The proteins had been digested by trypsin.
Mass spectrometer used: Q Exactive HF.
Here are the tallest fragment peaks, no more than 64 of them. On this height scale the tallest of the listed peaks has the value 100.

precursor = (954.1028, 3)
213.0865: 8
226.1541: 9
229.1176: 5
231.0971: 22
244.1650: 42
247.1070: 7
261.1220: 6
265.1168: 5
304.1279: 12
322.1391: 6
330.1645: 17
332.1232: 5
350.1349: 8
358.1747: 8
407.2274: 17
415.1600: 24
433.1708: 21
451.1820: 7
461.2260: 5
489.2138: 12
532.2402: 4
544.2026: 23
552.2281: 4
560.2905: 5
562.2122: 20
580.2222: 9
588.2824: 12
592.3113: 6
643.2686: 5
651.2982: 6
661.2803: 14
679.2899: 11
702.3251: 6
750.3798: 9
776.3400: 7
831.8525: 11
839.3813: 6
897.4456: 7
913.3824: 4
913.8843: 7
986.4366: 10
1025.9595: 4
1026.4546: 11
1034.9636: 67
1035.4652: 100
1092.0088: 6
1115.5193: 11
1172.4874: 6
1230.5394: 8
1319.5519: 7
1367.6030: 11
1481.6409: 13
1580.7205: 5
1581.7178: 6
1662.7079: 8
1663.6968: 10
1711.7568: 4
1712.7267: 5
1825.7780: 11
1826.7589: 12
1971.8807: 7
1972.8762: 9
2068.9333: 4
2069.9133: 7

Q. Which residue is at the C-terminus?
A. Lysine, K.

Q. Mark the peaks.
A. 244.1650 -> y2 +PK, 407.2274 -> y3 +Y, 592.3113 -> y5 +GQ, 750.3798 -> y7 +GT, 897.4456 -> y8 +F, 1115.5193 -> y10 +SM, 1230.5394 -> y11 +D, 1367.6030 -> y12 +H, 1481.6409 -> y13 +N, 1580.7205 -> y14 +V, 1711.7568 -> y15 +M, 1971.8807 -> y17 +PY, 986.4366 -> y17²⁺, 2068.9333 -> y18 +P, 1034.9636 -> y18²⁺, 350.1349 -> b3 +EGY, 451.1820 -> b4 +T, 580.2222 -> b5 +E, 679.2899 -> b6 +V, 226.1541 -> y2-H2O, 1025.9595 -> y18-H2O²⁺, 1026.4546 -> y18-NH3²⁺, 332.1232 -> b3-H2O, 433.1708 -> b4-H2O, 562.2122 -> b5-H2O, 661.2803 -> b6-H2O, 322.1391 -> a3, 552.2281 -> a5, 651.2982 -> a6, 213.0865 -> int. TE-H2O, 229.1176 -> int. EV, 231.0971 -> int. TE, 247.1070 -> int. YT-H2O, 261.1220 -> int. PY, 265.1168 -> int. YT, 330.1645 -> int. TEV, 358.1747 -> int. PPY, 489.2138 -> int. PPYM, 588.2824 -> int. PPYMV, 702.3251 -> int. PPYMVN, 1035.4652 -> y18²⁺ isotope, 1581.7178 -> y14 isotope, 1972.8762 -> y17 isotope

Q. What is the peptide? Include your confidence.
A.
1. EGYTEVIPPYMVNHDSMFGTGQYPK, very high

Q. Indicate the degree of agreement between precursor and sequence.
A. The theoretical value, m/z 954.1034, yields a relative error of -0.6 ppm.

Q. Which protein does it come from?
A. Serine--tRNA ligase (serS, Q8DSB7), residues 188 to 212.